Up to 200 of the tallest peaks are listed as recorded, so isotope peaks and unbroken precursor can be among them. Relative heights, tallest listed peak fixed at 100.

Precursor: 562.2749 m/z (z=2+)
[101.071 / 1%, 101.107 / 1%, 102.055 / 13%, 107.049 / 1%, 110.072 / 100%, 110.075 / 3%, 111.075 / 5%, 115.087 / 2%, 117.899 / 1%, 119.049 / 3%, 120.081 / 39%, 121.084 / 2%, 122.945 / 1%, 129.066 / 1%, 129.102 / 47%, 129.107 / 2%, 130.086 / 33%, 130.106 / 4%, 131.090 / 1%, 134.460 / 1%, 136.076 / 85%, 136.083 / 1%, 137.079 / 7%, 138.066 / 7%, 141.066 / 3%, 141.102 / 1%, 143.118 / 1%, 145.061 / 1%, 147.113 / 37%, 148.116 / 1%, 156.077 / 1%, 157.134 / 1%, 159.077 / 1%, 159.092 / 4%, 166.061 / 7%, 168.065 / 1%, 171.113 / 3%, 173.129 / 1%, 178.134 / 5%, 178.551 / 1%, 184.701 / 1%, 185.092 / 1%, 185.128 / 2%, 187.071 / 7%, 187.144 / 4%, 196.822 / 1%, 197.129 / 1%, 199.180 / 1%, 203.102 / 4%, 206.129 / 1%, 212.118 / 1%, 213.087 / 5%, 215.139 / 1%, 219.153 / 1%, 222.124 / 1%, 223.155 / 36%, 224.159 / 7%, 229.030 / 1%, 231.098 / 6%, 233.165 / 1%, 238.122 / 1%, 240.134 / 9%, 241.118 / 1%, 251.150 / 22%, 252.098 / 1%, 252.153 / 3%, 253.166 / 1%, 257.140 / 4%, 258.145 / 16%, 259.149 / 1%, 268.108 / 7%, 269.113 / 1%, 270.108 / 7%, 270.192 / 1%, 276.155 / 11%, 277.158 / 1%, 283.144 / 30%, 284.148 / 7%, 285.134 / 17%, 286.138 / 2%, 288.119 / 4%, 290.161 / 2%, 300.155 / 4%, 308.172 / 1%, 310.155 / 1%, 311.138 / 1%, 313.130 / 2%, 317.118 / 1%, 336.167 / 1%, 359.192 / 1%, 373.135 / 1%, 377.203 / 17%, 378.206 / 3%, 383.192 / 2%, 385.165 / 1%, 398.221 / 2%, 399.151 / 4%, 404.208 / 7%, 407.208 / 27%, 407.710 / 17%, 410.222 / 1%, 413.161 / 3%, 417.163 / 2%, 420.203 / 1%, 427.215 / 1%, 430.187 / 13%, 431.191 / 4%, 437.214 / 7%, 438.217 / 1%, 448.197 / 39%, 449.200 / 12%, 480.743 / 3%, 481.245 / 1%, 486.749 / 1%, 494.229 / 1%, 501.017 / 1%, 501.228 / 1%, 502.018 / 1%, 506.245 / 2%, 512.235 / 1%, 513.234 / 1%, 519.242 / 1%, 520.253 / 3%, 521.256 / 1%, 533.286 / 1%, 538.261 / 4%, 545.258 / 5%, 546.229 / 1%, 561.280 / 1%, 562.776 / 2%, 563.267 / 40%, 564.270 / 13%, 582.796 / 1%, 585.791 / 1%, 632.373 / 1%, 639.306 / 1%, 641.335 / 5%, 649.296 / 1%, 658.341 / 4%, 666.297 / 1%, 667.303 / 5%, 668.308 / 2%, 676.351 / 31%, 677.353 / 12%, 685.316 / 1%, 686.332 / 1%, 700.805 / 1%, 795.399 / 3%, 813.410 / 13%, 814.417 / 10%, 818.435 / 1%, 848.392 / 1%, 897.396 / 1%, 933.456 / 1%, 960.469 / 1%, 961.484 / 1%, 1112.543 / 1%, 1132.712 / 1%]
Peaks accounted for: imm. K = 101.107 | imm. E = 102.055 | imm. H = 110.072 | imm. H 13C = 111.075 | imm. F = 120.081 | imm. F 13C = 121.084 | y1-H2O = 129.102 | y1-NH3 = 130.086 | y1-H2O 13C = 130.106 | y1-NH3 13C = 131.090 | imm. Y = 136.076 | imm. Y 13C = 137.079 | IG-CO internal = 143.118 | y1 = 147.113 | y1 13C = 148.116 | GE-CO internal = 159.077 | IG internal = 171.113 | GE internal = 187.071 | ET-CO internal = 203.102 | ET-H2O internal = 213.087 | HI-CO internal = 223.155 | HI-CO internal 13C = 224.159 | ET internal = 231.098 | HI internal = 251.150 | HI internal 13C = 252.153 | FH-CO internal = 257.140 | y2-H2O = 258.145 | y2-H2O 13C = 259.149 | GET-H2O internal = 270.108 | y2 = 276.155 | y2 13C = 277.158 | a2 = 283.144 | a2 13C = 284.148 | FH internal = 285.134 | FH internal 13C = 286.138 | GET internal = 288.119 | IGE internal = 300.155 | HIG internal = 308.172 | b2 = 311.138 | y3-H2O = 359.192 | y3 = 377.203 | y3 13C = 378.206 | FHI internal = 398.221 | y7(2+) = 407.208 | y7(2+) 13C = 407.710 | GETE internal = 417.163 | a3 = 420.203 | b3-H2O = 430.187 | b3-H2O 13C = 431.191 | HIGE internal = 437.214 | HIGE internal 13C = 438.217 | b3 = 448.197 | b3 13C = 449.200 | y8(2+) = 480.743 | y8(2+) 13C = 481.245 | y4 = 506.245 | y5-H2O = 545.258 | y6-H2O = 658.341 | y6 = 676.351 | y6 13C = 677.353 | y7-H2O = 795.399 | y7 = 813.410 | y7 13C = 814.417 | b7 = 848.392 | y8 = 960.469
Best hit: YFHIGETEK
Match probability: 0.99
Elemental formula: C52H74N12O16
Monoisotopic mass: 1122.5346 Da
Precursor mass error: +0.6 ppm
Explained intensity: 79%
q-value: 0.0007
Peptide ends: one end was not made by the enzyme
Order not shown by the fragments: I4-G5

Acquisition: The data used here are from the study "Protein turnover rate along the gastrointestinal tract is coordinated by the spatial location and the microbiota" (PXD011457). The sample was prepared from Mus musculus. Proteolysis: trypsin. Peptides were fragmented with HCD.